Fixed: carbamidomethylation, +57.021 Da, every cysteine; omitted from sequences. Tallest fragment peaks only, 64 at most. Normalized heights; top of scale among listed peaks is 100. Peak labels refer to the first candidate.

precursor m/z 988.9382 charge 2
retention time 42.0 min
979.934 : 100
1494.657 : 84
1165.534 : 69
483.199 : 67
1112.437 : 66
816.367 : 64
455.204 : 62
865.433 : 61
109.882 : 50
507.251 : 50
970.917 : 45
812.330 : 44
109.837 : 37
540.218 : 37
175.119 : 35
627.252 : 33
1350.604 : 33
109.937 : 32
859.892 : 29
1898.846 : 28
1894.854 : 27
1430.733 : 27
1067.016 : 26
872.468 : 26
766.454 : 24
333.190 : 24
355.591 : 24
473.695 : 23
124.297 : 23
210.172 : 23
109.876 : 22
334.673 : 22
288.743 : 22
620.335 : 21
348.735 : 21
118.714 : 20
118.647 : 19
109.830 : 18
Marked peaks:
175.119  y1 +R
333.190  y3 +GT
507.251  y5 +SS
620.335  y6 +L
865.433  y9 +SGT
1165.534  y12 +GQD
1350.604  y14 +GQ
1494.657  y16 +GS
816.367  y17++ +H
859.892  y18++ +S
483.199  b4
540.218  b5 +G
627.252  b6 +S
812.330  b8 +GQ
1112.437  b11 +GQD
455.204  a4
979.934  p-H2O++
Rank 1: [Gln->pyro-Glu]-QFSHGSGQGQDSGTLSSGTR
Conf.: high
Calculated monoisotopic mass: 1975.8620 Da
Share of listed intensity explained: 61%
Bond coverage: 11 of 19
Observed mass: 1975.862 Da

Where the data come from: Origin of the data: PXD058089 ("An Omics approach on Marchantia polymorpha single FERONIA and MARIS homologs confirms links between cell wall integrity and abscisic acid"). The sample was prepared from Marchantia polymorpha. Protease used: trypsin. Mass spectrometer Q Exactive Plus, fragmentation HCD.